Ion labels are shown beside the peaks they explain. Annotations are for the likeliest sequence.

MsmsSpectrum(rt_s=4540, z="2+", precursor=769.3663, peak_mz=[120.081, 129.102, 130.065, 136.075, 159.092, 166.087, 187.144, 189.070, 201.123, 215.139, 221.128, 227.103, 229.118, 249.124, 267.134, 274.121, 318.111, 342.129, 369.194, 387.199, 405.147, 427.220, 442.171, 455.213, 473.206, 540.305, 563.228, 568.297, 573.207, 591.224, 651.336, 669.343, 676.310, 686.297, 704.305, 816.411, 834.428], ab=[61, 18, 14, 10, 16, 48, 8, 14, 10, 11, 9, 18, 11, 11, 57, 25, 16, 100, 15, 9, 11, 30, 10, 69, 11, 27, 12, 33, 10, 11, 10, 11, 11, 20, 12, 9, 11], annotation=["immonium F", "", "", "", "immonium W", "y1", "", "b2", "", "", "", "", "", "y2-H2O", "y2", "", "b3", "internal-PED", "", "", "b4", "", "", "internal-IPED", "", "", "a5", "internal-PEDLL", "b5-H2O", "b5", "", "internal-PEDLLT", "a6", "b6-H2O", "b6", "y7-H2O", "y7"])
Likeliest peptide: MGESWIPEDLLTF
How sure: 99%
Mods: none
Elemental formula: C71H104N14O22S
Calculated mass: 1536.7170 Da
Precursor error: +0.7 ppm
Explained intensity: 69%
From protein: Heme A synthase COX15 (Cox15, Q8BJ03)
Position in protein: 299-311
Cleavage: one end was not made by the enzyme
Residues the ladder does not order: M1-G2, P7-L11

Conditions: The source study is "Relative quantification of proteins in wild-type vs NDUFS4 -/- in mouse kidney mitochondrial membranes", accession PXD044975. Taxonomy: Mus musculus. Recorded for this sample: material: kidney mitochondrial membranes; genotype: wild type; health: healthy; time: age 4-5 weeks. Proteolytic enzyme: trypsin. Precursors were fragmented using HCD; instrument: Q Exactive HF.